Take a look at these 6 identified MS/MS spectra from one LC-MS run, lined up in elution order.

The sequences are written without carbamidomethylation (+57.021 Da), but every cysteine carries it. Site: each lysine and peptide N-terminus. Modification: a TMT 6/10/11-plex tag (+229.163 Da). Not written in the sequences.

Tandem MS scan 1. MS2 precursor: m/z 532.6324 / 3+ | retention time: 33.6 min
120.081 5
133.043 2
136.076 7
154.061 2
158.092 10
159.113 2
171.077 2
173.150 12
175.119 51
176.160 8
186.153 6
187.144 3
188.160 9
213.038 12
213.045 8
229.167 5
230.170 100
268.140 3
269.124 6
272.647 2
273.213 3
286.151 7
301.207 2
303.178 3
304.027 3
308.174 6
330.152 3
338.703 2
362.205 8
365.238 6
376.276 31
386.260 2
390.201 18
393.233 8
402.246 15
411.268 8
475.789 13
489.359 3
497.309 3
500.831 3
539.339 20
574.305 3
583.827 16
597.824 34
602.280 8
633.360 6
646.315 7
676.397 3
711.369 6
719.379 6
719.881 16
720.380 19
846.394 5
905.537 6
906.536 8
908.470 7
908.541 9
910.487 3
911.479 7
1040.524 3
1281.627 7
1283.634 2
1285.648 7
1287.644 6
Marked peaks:
y(1) +R	175.119
y(2) +Q	303.178
y(3) +V	402.246
y(5) +DE	646.315
y(7) +AE	846.394
b(1) +Y	393.233
b(3)(2+) +KA	411.268
b(4)(2+) +E	475.789
b(6)(2+) +DE	597.824
y(1)-NH3	158.092
y(2)-NH3	286.151
a(1)	365.238
immonium Y	136.076
intact tag	230.170
Rank 1: YKAEDEVQR (99%)
Mass error: +2.1 ppm
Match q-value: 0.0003

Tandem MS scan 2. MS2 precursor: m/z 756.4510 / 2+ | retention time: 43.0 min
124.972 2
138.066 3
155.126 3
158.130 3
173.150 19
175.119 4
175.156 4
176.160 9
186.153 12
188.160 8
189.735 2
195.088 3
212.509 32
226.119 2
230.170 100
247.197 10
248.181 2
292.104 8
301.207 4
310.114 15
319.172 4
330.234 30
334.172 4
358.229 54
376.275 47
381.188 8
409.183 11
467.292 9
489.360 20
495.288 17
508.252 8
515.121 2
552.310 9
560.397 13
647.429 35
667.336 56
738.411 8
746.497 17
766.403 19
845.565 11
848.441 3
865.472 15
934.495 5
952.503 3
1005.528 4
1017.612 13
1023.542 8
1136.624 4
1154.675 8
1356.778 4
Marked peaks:
y(1) +K	376.275
y(2) +I	489.360
y(3) +A	560.397
y(4) +S	647.429
y(5) +V	746.497
y(6) +V	845.565
y(8) +GD	1017.612
y(9) +H	1154.675
b(1) +Q	358.229
b(2) +H	495.288
b(3) +G	552.310
b(4) +D	667.336
b(5) +V	766.403
b(6) +V	865.472
b(7) +S	952.503
b(8) +A	1023.542
b(9) +I	1136.624
b(6)-NH3	848.441
b(7)-H2O	934.495
b(8)-H2O	1005.528
a(1)	330.234
a(2)	467.292
a(5)	738.411
internal HG	195.088
internal HGD	310.114
internal HGDV	409.183
intact tag	230.170
Rank 1: QHGDVVSAIK (99%)
Mass error: +0.1 ppm
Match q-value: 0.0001
Protein: Na(+)/H(+) exchange regulatory cofactor NHE-RF1 (Nherf1, P70441)

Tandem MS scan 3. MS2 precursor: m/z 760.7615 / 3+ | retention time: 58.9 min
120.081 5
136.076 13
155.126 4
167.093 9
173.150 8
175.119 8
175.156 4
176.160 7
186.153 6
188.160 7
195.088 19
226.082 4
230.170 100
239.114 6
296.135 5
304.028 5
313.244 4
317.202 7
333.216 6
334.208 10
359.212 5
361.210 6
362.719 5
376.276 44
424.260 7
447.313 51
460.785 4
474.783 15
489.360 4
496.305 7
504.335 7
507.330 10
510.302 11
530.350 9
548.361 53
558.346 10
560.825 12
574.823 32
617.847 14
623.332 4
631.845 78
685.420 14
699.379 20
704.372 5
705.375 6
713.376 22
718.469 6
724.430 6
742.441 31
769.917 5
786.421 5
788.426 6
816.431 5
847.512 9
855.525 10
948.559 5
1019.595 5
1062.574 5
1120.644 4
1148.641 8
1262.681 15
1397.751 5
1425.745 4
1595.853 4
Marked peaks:
y(1) +K	376.276
y(2) +A	447.313
y(3) +T	548.361
y(4) +H	685.420
y(5) +G	742.441
y(6) +L	855.525
b(1) +M	361.210
b(2) +K	718.469
b(3) +E	847.512
b(3)(2+)	424.260
b(4) +T	948.559
b(4)(2+)	474.783
b(5) +A	1019.595
b(5)(2+)	510.302
b(6) +E	1148.641
b(6)(2+)	574.823
b(7) +N	1262.681
b(7)(2+)	631.845
b(8) +Y	1425.745
b(8)(2+)	713.376
b(9)(2+) +L	769.917
b(10) +G	1595.853
y(3)-H2O	530.350
y(4)-H2O(2+)	334.208
y(5)-H2O	724.430
y(5)-H2O(2+)	362.719
b(7)-NH3(2+)	623.332
b(8)-H2O(2+)	704.372
a(1)	333.216
a(6)	1120.644
a(8)	1397.751
internal GH-CO	167.093
internal GH	195.088
internal HT	239.114
internal GHT	296.135
immonium Y	136.076
intact tag	230.170
Rank 1: MKETAENYLGHTAK (99%)
Mass error: +3.3 ppm
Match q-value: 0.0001
Protein: Stress-70 protein, mitochondrial (Hspa9, P38647)

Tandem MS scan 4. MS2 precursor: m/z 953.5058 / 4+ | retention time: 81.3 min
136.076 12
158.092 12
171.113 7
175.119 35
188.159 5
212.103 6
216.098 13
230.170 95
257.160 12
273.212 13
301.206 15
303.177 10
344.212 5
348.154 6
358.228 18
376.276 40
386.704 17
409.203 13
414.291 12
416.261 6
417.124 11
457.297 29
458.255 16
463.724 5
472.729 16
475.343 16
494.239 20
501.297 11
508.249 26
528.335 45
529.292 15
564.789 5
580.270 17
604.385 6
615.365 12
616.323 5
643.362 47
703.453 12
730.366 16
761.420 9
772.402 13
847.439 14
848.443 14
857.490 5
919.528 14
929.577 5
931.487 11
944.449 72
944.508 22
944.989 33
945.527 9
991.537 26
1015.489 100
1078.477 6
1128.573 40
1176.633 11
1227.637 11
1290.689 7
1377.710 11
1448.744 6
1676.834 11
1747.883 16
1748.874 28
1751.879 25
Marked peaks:
y(1) +K	376.276
y(2) +V	475.343
y(3) +E	604.385
y(4) +V	703.453
y(6) +SE	919.528
b(1) +Q	358.228
b(2) +V	457.297
b(3) +A	528.335
b(4) +D	643.362
b(5) +E	772.402
b(7) +GD	944.449
b(8) +A	1015.489
b(9) +L	1128.573
b(10) +V	1227.637
a(4)	615.365
internal PSY	348.154
internal DEGD	417.124
immonium Y	136.076
intact tag	230.170
Rank 1: QVADEGDALVAGGVSQTPSYLSCKSEVEVK (90%)
Mass error: -0.6 ppm
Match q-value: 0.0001

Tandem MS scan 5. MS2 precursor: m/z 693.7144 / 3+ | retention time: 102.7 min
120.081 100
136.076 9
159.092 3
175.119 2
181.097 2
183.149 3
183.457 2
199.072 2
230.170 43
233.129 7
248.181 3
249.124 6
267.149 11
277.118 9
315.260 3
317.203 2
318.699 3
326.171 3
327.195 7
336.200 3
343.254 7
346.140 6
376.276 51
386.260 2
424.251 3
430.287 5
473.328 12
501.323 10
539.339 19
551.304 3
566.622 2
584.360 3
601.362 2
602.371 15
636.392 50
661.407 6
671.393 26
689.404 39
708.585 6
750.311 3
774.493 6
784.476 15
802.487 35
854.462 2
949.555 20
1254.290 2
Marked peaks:
y(1) +K	376.276
y(2) +Y	539.339
y(3) +P	636.392
y(3)(2+)	318.699
y(5) +SM	854.462
b(1) +I	343.254
b(2) +S	430.287
b(3) +A	501.323
b(4) +T	602.371
b(5) +S	689.404
b(6) +I	802.487
b(7) +F	949.555
b(4)-H2O	584.360
b(5)-H2O	671.393
b(6)-H2O	784.476
a(1)	315.260
a(3)	473.328
a(5)	661.407
a(6)	774.493
internal FE-CO	249.124
internal FE	277.118
immonium F	120.081
immonium Y	136.076
intact tag	230.170
Rank 1: ISATSIFFESMPYK (99%)
Mass error: +2.4 ppm
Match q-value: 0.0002

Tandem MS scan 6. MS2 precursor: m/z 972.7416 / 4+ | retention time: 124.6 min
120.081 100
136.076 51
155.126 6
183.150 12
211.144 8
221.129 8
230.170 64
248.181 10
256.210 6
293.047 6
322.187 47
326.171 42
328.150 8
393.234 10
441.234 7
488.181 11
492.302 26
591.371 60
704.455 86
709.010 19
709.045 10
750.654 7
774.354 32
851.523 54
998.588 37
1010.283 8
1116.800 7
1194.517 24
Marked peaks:
y(2) +FR	322.187
y(6)	774.354
y(10)	1194.517
b(1) +Y	393.234
b(2) +V	492.302
b(3) +V	591.371
b(4) +L	704.455
b(5) +F	851.523
b(6) +F	998.588
internal PL-CO	183.150
internal PL	211.144
internal PLD	326.171
internal PTE	328.150
internal PTEI	441.234
internal CPTE	488.181
immonium F	120.081
immonium Y	136.076
intact tag	230.170
Rank 1: YVVLFFYPLDFTFVCPTEIIAFSDHAEDFR (90%)
Mass error: +5.5 ppm
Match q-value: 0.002
Protein: Peroxiredoxin-2 (Prdx2, Q61171)

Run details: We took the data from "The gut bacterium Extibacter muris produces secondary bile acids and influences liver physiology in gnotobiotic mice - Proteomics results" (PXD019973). Derived from Mus musculus. Sample details: material: liver. Protein digestion was performed with trypsin. Instrument for these spectra: Q Exactive HF.